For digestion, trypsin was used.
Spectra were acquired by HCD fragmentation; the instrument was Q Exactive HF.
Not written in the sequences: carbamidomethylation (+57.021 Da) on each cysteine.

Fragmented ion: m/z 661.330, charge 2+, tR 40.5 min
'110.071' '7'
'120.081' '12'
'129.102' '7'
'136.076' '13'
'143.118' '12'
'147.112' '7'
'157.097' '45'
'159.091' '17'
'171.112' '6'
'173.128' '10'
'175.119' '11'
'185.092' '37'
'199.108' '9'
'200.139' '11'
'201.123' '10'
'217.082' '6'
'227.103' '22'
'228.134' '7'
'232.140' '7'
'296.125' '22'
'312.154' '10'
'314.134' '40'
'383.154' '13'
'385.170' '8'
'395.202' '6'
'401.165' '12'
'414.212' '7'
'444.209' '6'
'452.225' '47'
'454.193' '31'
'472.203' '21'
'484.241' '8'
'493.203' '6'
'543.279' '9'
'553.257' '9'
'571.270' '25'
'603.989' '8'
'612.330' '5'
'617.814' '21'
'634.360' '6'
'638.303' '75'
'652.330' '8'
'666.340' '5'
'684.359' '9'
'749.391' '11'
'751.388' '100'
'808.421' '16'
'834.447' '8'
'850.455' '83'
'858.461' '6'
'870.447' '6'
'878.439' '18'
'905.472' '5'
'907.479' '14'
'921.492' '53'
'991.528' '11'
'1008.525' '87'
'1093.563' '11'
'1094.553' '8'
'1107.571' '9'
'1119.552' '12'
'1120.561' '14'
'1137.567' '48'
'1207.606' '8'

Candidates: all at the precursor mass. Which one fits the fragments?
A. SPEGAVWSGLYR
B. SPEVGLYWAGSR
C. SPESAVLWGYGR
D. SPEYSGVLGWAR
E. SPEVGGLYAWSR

Answer: C (SPESAVLWGYGR). Ion matches (b and y): 6 for A, 6 for B, 17 for C, 6 for D and 6 for E.

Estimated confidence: 99%
What each peak is:
136.076,Y immonium
143.118,AV-CO internal
157.097,a2+
159.091,W immonium
171.112,AV internal
175.119,y1+
185.092,b2+
199.108,PE-CO internal
217.082,ES internal
227.103,PE internal
232.140,y2+
296.125,b3-H2O+
314.134,b3+
383.154,b4-H2O+
385.170,PESA internal
395.202,y3+
401.165,b4+
444.209,a5+
452.225,y4+
454.193,b5-H2O+
472.203,b5+
484.241,PESAV internal
543.279,a6+
553.257,b6-H2O+
571.270,b6+
617.814,y11++
638.303,y5+
652.330,precursor-H2O++
666.340,b7-H2O+
684.359,b7+
751.388,y6+
850.455,y7+
921.492,y8+
1008.525,y9+
1119.552,y10-H2O+
1120.561,y10-H2O+ M+1
1137.567,y10+